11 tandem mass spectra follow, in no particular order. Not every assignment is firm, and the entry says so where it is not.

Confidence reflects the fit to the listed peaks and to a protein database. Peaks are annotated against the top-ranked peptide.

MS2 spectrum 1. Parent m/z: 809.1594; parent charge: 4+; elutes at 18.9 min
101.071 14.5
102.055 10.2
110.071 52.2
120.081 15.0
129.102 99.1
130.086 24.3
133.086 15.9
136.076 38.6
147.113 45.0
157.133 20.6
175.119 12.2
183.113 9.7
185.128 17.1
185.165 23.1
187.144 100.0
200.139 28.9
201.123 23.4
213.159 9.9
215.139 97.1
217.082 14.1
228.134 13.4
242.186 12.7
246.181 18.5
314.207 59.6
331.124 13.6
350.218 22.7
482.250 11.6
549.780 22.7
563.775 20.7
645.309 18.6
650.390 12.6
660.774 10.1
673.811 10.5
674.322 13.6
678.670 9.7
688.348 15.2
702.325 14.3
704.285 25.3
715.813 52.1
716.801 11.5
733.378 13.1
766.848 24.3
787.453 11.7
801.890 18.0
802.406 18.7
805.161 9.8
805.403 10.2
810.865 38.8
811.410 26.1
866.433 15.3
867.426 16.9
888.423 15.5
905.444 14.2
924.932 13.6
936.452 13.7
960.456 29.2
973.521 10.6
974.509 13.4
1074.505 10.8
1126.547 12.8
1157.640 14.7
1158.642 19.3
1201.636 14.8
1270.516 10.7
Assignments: 101.071 is imm Q, 102.055 is imm E, 110.071 is imm H, 129.102 is y1-H2O, 130.086 is y1-NH3, 136.076 is imm Y, 147.113 is y1, 157.133 is IA-CO internal, 183.113 is LS-H2O internal, 185.128 is IA internal, 185.165 is LV-CO internal, 187.144 is a2, 200.139 is NL-CO internal, 201.123 is LS internal, 213.159 is LV internal, 215.139 is b2, 217.082 is SE internal, 228.134 is NL internal, 242.186 is IK internal, 246.181 is y2, 314.207 is b3, 650.390 is y5, 733.378 is y12^2+, 787.453 is y6, 801.890 is y13^2+, 867.426 is y14^2+, 924.932 is y15^2+, 936.452 is y24^3+, 960.456 is y16^2+, 1074.505 is y18^2+, 1201.636 is b11
Peptide: TLVIKEVSSEDIADMHSNLSNYHQYIVK
Probability: 0.99
Other candidates: n/a

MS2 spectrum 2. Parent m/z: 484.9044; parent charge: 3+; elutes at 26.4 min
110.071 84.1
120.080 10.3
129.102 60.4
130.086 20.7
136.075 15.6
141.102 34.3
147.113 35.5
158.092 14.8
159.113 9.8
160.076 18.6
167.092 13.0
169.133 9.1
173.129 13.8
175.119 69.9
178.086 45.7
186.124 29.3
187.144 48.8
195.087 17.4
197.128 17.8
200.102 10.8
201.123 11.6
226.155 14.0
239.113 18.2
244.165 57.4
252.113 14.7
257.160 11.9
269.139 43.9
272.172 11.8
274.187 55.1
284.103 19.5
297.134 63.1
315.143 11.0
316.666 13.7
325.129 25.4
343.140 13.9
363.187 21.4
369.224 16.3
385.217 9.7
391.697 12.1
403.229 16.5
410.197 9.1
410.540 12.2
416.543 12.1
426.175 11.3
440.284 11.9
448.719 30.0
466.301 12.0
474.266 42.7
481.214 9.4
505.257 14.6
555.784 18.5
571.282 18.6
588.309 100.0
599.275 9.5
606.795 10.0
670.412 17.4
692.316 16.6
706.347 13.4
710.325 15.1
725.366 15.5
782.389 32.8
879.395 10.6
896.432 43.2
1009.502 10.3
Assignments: 110.071 is imm H, 136.075 is imm Y, 158.092 is y1-NH3, 167.092 is GH-CO internal, 175.119 is y1, 178.086 is a1, 195.087 is GH internal, 239.113 is HT internal, 257.160 is y2-NH3, 274.187 is y2, 315.143 is a2, 325.129 is b2-H2O, 343.140 is b2, 363.187 is y6^2+, 385.217 is y3-H2O, 391.697 is y7^2+, 403.229 is y3, 416.543 is y11^3+, 426.175 is b3-H2O, 448.719 is y8^2+, 474.266 is y4, 481.214 is b8-H2O^2+, 505.257 is y9^2+, 555.784 is y10^2+, 571.282 is y5-NH3, 588.309 is y5, 710.325 is b6-H2O, 725.366 is y6, 782.389 is y7, 896.432 is y8
Peptide: [Acetyl]-YHTINGHNAEVR
Probability: 0.99
Other candidates: n/a

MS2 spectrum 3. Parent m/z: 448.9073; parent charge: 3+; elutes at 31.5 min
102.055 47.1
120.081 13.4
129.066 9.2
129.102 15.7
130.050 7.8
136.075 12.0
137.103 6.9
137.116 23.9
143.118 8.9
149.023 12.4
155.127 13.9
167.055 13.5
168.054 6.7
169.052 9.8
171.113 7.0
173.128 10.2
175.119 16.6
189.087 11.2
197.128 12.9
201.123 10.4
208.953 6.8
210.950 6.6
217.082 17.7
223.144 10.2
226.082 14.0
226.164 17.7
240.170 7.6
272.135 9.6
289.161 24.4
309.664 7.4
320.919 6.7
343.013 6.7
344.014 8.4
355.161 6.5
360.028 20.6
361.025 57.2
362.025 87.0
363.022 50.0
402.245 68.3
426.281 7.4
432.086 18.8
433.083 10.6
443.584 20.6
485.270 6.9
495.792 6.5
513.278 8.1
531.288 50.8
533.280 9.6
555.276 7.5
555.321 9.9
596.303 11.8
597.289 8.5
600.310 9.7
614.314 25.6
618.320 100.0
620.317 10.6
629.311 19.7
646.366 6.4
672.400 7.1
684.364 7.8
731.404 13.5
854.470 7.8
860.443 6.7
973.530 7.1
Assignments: 102.055 is imm E, 129.066 is a1, 175.119 is y1, 226.082 is b2-H2O, 272.135 is y2-NH3, 289.161 is y2, 309.664 is y5^2+, 355.161 is b3-NH3, 402.245 is y3, 485.270 is b4, 513.278 is y4-H2O, 531.288 is y4, 596.303 is b5-H2O, 597.289 is b5-NH3, 600.310 is y5-H2O, 614.314 is b5, 618.320 is y5, 731.404 is y6, 860.443 is y7, 973.530 is y8
Peptide: [Acetyl]-NSKIEISELNR
Probability: 0.99
Other candidates: n/a

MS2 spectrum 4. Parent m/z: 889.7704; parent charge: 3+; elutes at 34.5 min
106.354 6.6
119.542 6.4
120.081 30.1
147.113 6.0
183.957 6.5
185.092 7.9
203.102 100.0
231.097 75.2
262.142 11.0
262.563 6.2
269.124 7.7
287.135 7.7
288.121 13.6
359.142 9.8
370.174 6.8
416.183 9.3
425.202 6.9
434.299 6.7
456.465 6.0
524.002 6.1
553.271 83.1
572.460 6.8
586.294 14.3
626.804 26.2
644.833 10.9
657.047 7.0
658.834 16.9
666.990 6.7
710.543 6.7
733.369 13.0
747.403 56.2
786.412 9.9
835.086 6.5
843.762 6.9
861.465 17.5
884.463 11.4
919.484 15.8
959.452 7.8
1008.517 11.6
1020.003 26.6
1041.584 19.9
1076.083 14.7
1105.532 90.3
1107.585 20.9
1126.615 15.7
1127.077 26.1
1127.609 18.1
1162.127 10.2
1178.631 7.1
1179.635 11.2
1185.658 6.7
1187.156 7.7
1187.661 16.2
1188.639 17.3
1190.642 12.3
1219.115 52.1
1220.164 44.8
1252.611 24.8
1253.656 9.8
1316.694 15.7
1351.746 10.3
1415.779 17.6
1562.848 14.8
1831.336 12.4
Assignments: 120.081 is imm F, 147.113 is y1, 203.102 is a2, 231.097 is b2, 262.142 is y2, 287.135 is GGAT internal, 288.121 is b3, 416.183 is b5, 425.202 is y3, 553.271 is y9^2+, 626.804 is y10^2+, 747.403 is y6, 1105.532 is y9, 1219.115 is y22^2+, 1252.611 is y10
Peptide: TEGGATLTVKDDQVFPM[Oxidation]NPPKYDK
Probability: 0.90
Other candidates: n/a

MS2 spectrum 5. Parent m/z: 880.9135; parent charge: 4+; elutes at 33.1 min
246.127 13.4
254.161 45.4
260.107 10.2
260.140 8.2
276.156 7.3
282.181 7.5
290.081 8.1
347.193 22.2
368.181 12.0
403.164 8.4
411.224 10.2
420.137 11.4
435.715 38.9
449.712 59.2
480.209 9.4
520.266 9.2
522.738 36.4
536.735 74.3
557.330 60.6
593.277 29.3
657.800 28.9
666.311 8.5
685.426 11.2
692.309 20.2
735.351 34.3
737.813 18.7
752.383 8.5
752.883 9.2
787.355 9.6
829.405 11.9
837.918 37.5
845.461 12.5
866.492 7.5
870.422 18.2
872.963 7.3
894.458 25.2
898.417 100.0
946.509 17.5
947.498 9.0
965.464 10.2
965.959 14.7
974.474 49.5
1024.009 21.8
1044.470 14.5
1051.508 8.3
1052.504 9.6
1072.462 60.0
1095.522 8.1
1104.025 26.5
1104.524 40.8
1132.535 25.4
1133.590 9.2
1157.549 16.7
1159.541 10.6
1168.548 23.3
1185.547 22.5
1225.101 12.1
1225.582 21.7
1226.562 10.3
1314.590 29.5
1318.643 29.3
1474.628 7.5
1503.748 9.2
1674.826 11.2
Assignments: 260.107 is C[Carbamidomethyl]V internal, 276.156 is y2, 282.181 is PIA internal, 290.081 is EC[Carbamidomethyl] internal, 347.193 is y3, 403.164 is LEC[Carbamidomethyl] internal, 411.224 is PIAE internal, 420.137 is C[Carbamidomethyl]VC[Carbamidomethyl] internal, 536.735 is b9^2+, 557.330 is y5, 593.277 is b10^2+, 657.800 is b11^2+, 685.426 is y6, 737.813 is b12^2+, 752.383 is y13^2+, 752.883 is y13^2+ isotope, 787.355 is b13^2+, 829.405 is y15-NH3^2+, 837.918 is y15^2+, 845.461 is y7, 894.458 is y16^2+, 946.509 is y8, 965.464 is y17-H2O^2+, 965.959 is y17-NH3^2+, 974.474 is y17^2+, 1024.009 is y18^2+, 1044.470 is a9, 1072.462 is b9, 1104.025 is y19^2+, 1104.524 is y19^2+ isotope, 1157.549 is a10, 1159.541 is y20-H2O^2+, 1168.548 is y20^2+, 1185.547 is b10, 1314.590 is b11, 1318.643 is y11, 1474.628 is b12, 1674.826 is y15
Peptide: [Carbamyl]-RPHETGGYMLEC[Carbamidomethyl]VC[Carbamidomethyl]LGNGKGEWTC[Carbamidomethyl]KPIAEK
Probability: 0.99
Other candidates: n/a

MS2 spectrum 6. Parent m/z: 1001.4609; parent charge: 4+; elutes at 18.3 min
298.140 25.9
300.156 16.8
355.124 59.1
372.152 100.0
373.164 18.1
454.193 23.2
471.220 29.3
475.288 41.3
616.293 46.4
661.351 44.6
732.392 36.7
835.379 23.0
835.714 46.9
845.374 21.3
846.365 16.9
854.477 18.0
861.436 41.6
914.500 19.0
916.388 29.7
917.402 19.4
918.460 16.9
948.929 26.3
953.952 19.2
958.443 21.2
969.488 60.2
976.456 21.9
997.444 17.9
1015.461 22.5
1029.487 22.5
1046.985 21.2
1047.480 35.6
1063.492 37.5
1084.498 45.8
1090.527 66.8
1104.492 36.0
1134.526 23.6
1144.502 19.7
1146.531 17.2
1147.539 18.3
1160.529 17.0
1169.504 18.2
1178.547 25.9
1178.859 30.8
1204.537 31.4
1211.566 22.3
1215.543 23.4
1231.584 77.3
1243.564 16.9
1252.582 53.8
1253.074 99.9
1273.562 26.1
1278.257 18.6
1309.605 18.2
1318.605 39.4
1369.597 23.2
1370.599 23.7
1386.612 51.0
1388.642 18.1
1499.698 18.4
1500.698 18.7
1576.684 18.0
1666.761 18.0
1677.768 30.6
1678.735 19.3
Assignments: 298.140 is PAE internal, 300.156 is AEV internal, 355.124 is b3-NH3, 372.152 is b3, 454.193 is b4-NH3, 471.220 is b4, 475.288 is y4, 616.293 is y12^2+, 661.351 is y6, 732.392 is y7, 835.379 is y24^3+, 835.714 is y24^3+ isotope, 861.436 is y8, 953.952 is y18^2+, 958.443 is y9-H2O, 976.456 is y9, 1046.985 is y20^2+, 1047.480 is y20^2+ isotope, 1063.492 is y10, 1134.526 is y11, 1231.584 is y12, 1243.564 is y24-H2O^2+, 1252.582 is y24^2+, 1253.074 is y24^2+ isotope, 1318.605 is y13, 1369.597 is b12-NH3, 1370.599 is b12-NH3 isotope, 1386.612 is b12, 1499.698 is b13, 1500.698 is b13 isotope, 1576.684 is y15, 1677.768 is y16
Peptide: [Carbamyl]-QAEVANQETKEDLPAENGETKTEESPASDEAGEKEAK
Probability: 0.90
Other candidates: n/a

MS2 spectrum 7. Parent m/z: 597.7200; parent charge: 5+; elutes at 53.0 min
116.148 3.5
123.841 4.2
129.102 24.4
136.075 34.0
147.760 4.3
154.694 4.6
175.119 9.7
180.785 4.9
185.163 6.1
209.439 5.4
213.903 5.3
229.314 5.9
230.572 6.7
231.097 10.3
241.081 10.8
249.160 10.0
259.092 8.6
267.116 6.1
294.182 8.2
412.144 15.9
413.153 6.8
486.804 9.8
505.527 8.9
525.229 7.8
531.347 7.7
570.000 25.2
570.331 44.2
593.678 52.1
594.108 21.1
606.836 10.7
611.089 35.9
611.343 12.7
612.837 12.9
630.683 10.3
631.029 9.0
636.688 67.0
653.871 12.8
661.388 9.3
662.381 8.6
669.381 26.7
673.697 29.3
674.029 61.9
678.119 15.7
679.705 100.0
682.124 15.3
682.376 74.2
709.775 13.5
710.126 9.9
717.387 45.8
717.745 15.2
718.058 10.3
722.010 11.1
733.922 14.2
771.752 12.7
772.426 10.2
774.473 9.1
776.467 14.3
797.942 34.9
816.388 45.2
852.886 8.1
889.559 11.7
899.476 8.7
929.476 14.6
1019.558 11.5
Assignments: 136.075 is imm Y, 175.119 is y1, 231.097 is a2, 241.081 is b2-H2O, 259.092 is b2, 412.144 is b4-H2O, 525.229 is b5-H2O, 570.000 is y13^3+, 570.331 is y13^3+ isotope, 593.678 is y14^3+, 594.108 is prec-NH3^5+, 612.837 is y9^2+, 636.688 is y15^3+, 669.381 is y10^2+, 679.705 is y16^3+, 717.387 is y17^3+, 771.752 is y18^3+, 797.942 is y12^2+, 816.388 is b7-H2O, 899.476 is b22^3+, 929.476 is b8-H2O
Peptide: EENGLKYIEEAIEKLSKRHQYHIR picked at isotope +1
Probability: 0.90
Other candidates: n/a

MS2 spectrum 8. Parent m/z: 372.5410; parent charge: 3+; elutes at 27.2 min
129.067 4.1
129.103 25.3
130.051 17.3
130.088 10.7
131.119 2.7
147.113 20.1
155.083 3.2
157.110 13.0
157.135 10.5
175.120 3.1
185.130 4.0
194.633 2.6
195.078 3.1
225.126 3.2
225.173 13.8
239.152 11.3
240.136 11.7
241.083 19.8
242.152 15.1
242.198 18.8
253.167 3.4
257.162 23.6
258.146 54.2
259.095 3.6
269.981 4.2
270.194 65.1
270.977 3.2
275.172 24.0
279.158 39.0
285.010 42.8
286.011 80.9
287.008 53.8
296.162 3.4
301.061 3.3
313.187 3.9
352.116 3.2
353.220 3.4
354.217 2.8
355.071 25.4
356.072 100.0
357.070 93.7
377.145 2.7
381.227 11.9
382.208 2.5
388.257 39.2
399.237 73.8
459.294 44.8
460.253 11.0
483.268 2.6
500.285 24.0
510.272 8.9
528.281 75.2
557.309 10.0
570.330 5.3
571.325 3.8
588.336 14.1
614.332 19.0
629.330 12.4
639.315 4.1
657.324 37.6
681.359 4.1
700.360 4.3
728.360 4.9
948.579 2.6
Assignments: 129.103 is y1-H2O, 130.088 is y1-NH3, 147.113 is y1, 157.135 is AL-CO internal, 185.130 is AL internal, 194.633 is y3^2+, 241.083 is EE-H2O internal, 242.152 is LQ internal, 242.198 is a2, 253.167 is b2-NH3, 257.162 is y2-H2O, 258.146 is y2-NH3, 259.095 is EE internal, 270.194 is b2, 275.172 is y2, 313.187 is ALQ internal, 381.227 is b3-H2O, 382.208 is b3-NH3, 388.257 is y3, 399.237 is b3, 459.294 is y4, 500.285 is a4, 510.272 is b4-H2O, 528.281 is b4, 570.330 is y5-H2O, 588.336 is y5, 629.330 is a5, 639.315 is b5-H2O, 657.324 is b5, 700.360 is y6-NH3, 728.360 is b6
Peptide: RLEEEALQK
Probability: 0.99
Other candidates: n/a

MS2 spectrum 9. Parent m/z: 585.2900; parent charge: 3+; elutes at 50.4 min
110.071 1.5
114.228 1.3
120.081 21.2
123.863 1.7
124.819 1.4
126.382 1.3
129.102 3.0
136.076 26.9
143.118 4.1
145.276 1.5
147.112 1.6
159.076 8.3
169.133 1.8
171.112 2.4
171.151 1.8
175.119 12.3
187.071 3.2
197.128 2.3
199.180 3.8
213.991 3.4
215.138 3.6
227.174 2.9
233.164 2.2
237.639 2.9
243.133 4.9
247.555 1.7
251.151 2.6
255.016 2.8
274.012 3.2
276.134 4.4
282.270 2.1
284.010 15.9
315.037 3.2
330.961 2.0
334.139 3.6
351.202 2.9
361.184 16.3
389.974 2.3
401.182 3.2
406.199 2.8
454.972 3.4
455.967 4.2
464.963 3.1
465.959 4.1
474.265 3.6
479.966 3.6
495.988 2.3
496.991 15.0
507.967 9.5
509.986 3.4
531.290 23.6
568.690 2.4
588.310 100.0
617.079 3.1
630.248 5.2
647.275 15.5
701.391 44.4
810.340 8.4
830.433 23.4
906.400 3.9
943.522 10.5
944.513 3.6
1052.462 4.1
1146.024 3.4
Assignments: 120.081 is imm F, 136.076 is imm Y, 143.118 is LG-CO internal, 159.076 is a2, 171.112 is LG internal, 175.119 is y1, 187.071 is b2, 215.138 is LE-CO internal, 237.639 is y4^2+, 243.133 is LE internal, 276.134 is FQ internal, 334.139 is b3, 351.202 is y7^2+, 361.184 is y3, 406.199 is YLE internal, 474.265 is y4, 531.290 is y5, 588.310 is y6, 630.248 is b6-NH3, 647.275 is b6, 701.391 is y7, 810.340 is b7, 830.433 is y8, 906.400 is b8-NH3, 943.522 is y9, 1052.462 is b9
Peptide: DAFQNAYLELGGLGER picked at isotope +1
Probability: 0.90
Other candidates: n/a

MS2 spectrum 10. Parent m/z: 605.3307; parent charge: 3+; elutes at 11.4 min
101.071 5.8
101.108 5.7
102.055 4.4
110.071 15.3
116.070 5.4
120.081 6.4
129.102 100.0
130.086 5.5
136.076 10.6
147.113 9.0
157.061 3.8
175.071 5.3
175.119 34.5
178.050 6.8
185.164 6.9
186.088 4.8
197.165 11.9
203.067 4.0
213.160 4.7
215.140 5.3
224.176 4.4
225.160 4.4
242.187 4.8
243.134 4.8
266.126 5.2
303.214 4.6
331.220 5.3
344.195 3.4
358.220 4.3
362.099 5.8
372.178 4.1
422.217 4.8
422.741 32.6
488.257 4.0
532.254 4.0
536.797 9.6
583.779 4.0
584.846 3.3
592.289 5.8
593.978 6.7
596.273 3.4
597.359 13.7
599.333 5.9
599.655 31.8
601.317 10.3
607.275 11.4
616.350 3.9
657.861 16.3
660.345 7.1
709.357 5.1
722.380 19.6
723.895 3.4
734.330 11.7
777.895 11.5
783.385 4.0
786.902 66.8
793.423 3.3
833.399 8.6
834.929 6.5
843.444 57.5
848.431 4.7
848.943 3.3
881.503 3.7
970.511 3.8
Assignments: 101.071 is imm Q, 101.108 is a1, 102.055 is imm E, 175.119 is y1, 215.140 is LE-CO internal, 224.176 is b2-H2O, 225.160 is b2-NH3, 242.187 is b2, 243.134 is LE internal, 303.214 is y2, 358.220 is y5^2+, 372.178 is LEE internal, 422.741 is y6^2+, 536.797 is y8^2+, 599.333 is prec-H2O^3+, 599.655 is prec-NH3^3+, 601.317 is y9^2+, 657.861 is y10^2+, 722.380 is y11^2+, 777.895 is y12-H2O^2+, 786.902 is y12^2+, 834.929 is y13-NH3^2+, 843.444 is y13^2+, 970.511 is b8
Peptide: KLEELELDEQQRKR
Probability: 0.99
Other candidates: n/a

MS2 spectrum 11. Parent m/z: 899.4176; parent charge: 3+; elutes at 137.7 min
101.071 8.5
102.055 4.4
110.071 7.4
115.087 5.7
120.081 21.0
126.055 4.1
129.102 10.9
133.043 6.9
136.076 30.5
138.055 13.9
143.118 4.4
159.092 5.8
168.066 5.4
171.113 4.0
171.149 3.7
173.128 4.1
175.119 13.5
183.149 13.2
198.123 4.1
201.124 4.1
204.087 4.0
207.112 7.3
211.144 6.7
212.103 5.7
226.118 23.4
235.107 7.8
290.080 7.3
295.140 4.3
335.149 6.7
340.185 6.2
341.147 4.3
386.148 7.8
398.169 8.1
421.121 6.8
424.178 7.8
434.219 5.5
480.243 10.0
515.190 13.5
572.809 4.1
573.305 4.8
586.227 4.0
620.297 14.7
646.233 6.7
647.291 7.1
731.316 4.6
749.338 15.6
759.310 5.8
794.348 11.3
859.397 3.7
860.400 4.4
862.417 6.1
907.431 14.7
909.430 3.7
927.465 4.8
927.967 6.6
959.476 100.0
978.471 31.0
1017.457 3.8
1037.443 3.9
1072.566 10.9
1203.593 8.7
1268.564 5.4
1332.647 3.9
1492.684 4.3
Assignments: 101.071 is imm Q, 102.055 is imm E, 120.081 is imm F, 133.043 is imm C(cam), 159.092 is imm W, 175.119 is y1, 183.149 is IP-CO internal, 198.123 is PQ-CO internal, 211.144 is IP internal, 226.118 is PQ internal, 290.080 is C[Carbamidomethyl]E internal, 335.149 is y2, 340.185 is PIE internal, 386.148 is PQC[Carbamidomethyl] internal, 421.121 is C[Carbamidomethyl]EM internal, 434.219 is y3, 480.243 is y7^2+, 515.190 is PQC[Carbamidomethyl]E internal, 620.297 is y4, 646.233 is PQC[Carbamidomethyl]EM internal, 647.291 is b6, 749.338 is y5, 794.348 is b7, 859.397 is y13^2+, 862.417 is y6, 907.431 is b8, 959.476 is y7, 978.471 is b9, 1072.566 is y8, 1203.593 is b11, 1332.647 is y10
Peptide: KC[Carbamidomethyl]GETAFIAPQC[Carbamidomethyl]EMIPIEWVC[Carbamidomethyl]R picked at isotope +1
Probability: 0.75
Other candidates: KC[Carbamidomethyl]GETAFIAPQ[Deamidated]C[Carbamidomethyl]EMIPIEWVC[Carbamidomethyl]R [0.15]
Either deamidation, or the instrument picked a heavier isotope.

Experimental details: The analysed material came from Homo sapiens. Digestion: trypsin. Fragmentation used: HCD.